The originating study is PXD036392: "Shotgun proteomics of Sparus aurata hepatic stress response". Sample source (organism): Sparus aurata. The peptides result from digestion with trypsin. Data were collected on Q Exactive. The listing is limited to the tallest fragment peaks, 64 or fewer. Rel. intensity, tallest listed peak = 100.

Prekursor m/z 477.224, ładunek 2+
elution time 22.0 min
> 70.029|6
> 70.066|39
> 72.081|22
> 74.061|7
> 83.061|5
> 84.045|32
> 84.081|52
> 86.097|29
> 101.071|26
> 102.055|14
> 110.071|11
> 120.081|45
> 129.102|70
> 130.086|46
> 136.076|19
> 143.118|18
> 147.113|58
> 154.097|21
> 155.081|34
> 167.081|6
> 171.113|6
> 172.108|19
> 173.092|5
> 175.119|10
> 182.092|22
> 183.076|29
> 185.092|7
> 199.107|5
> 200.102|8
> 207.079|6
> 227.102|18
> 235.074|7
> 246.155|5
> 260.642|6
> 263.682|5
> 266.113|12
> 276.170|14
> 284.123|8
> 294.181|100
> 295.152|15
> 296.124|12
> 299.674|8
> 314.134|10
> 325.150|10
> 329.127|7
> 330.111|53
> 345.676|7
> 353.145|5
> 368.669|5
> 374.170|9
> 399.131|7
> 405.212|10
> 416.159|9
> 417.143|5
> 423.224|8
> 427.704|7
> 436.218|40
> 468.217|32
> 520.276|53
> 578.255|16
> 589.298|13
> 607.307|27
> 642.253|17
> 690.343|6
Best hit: QAM[Oxidation]SPEFK (confidence 99%)
Modified residues: oxidation on M3; Molecular formula: C41H64N10O14S; Cleavages seen: 6 of 7; From protein: Serine hydroxymethyltransferase (SHMT1, A0A671WIA5); Residues: 319-326; Precursor neutral mass: 952.433 Da; Stretches of unproven order: Q1-A2
Matched peaks:
* 70.066 = immonium P
* 84.045 = immonium E-H2O
* 84.081 = immonium K-NH3
* 101.071 = a1
* 102.055 = immonium E
* 120.081 = immonium F
* 129.102 = y1-H2O
* 130.086 = y1-NH3
* 147.113 = y1
* 167.081 = int(SP-H2O)
* 172.108 = a2
* 182.092 = b2-H2O
* 183.076 = b2-NH3
* 185.092 = int(SP)
* 199.107 = int(PE-CO)
* 200.102 = b2
* 207.079 = int(M[Oxidation]S-CO)
* 227.102 = int(PE)
* 235.074 = int(M[Oxidation]S)
* 260.642 = y4^2
* 276.170 = y2-H2O
* 294.181 = y2
* 295.152 = y5-H2O^2
* 296.124 = int(SPE-H2O)
* 314.134 = int(SPE)
* 329.127 = b3-H2O
* 330.111 = b3-NH3
* 368.669 = y6-H2O^2
* 374.170 = int(PEF)
* 405.212 = y3-H2O
* 416.159 = b4-H2O
* 417.143 = b4-NH3
* 423.224 = y3
* 468.217 = prec-H2O^2
* 520.276 = y4
* 589.298 = y5-H2O
* 607.307 = y5
* 642.253 = b6-H2O
* 690.343 = y6-CH4SO